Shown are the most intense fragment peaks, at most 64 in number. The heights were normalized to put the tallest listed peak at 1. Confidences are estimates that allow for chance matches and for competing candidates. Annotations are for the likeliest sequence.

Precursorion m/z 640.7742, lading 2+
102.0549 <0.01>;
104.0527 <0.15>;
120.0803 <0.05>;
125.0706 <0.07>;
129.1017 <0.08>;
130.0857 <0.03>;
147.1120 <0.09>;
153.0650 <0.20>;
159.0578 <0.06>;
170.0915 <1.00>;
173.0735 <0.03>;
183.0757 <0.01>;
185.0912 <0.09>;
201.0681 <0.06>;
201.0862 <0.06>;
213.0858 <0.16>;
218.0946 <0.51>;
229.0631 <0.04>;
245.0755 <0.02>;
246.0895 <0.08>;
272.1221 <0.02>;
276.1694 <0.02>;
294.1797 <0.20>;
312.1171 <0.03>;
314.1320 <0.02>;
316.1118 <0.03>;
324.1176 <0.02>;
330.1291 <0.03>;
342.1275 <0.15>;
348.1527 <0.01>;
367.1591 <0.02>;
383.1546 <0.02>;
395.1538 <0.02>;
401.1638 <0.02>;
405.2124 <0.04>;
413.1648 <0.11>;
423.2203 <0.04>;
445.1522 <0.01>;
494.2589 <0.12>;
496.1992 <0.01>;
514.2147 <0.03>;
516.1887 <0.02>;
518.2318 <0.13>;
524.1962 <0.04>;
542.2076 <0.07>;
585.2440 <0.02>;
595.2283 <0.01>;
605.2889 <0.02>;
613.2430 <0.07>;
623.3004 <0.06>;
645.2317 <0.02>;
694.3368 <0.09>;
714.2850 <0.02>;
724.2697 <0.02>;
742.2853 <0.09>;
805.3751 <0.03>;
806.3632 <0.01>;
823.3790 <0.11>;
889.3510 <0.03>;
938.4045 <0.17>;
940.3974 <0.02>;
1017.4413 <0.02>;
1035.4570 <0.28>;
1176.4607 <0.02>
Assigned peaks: 102.0549 is Imm-E | 104.0527 is Imm-M | 120.0803 is Imm-F | 129.1017 is y1-H2O | 130.0857 is y1-NH3 | 147.1120 is y1 | 183.0757 is internal-EA-H2O | 185.0912 is internal-PD-CO | 201.0862 is internal-EA | 213.0858 is internal-PD | 218.0946 is a2 | 229.0631 is b2-NH3 | 245.0755 is internal-DE | 246.0895 is b2 | 272.1221 is internal-AEA | 276.1694 is y2-H2O | 294.1797 is y2 | 312.1171 is internal-EAE-H2O | 316.1118 is internal-DEA | 324.1176 is internal-PDE-H2O | 330.1291 is internal-EAE | 342.1275 is internal-PDE | 348.1527 is internal-AEF | 401.1638 is internal-EAEA | 405.2124 is y3-H2O | 413.1648 is internal-PDEA | 423.2203 is y3 | 445.1522 is internal-DEAE | 494.2589 is y4 | 518.2318 is y9²⁺ | 542.2076 is internal-PDEAE | 605.2889 is y5-H2O | 613.2430 is internal-PDEAEA | 623.3004 is y5 | 694.3368 is y6 | 805.3751 is y7-H2O | 823.3790 is y7 | 938.4045 is y8 | 1017.4413 is y9-H2O | 1035.4570 is y9
Proposed peptide: NMPDEAEAEFK (0.99)
Modified residues: none
Chemical formula: C54H81N13O21S
Bonds covered: 9 of 10
Protein: Uncharacterized protein (NITMOv2_3620, A0A0K2GHC3)
Taxon: Nitrospira moscoviensis
Residues whose order the peaks leave open: N1-M2

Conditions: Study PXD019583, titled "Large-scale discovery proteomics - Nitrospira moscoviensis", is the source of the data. Source organism: Nitrospira moscoviensis. Sample conditions: run type: fraction series; strain: M-1; genome: NZ_CP011801.1; material: cells; medium: NOB mineral salts medium with nitrite; setting: membrane bioreactor, steady state; extract: soluble protein fraction, high pH reversed-phase fractionated; fraction: high pH fraction 1. Enzymatic digestion was performed using trypsin. Instrument: Q Exactive.